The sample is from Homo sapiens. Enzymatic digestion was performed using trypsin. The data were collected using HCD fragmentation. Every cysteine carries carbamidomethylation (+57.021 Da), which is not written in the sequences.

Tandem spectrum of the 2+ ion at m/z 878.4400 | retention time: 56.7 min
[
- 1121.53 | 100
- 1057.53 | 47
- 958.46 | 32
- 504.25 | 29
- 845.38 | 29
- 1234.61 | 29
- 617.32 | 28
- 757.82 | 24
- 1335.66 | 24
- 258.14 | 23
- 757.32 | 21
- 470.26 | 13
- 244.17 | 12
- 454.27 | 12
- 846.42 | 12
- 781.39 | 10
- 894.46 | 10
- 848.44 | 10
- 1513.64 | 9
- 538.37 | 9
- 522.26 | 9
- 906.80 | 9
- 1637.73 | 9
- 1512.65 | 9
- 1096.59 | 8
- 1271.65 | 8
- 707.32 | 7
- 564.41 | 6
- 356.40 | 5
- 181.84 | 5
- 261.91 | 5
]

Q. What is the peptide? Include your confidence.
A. SGIYTIYINNM[+15.9949]PEPK
Confidence: near certain
Close rivals: -

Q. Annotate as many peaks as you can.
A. 244.17 (y2); 258.14 (b3); 470.26 (y4); 504.25 (b5-H2O); 522.26 (b5); 617.32 (b6-H2O); 845.38 (y7); 958.46 (y8); 1057.53 (y9-CH4SO); 1121.53 (y9); 1234.61 (y10); 1335.66 (y11)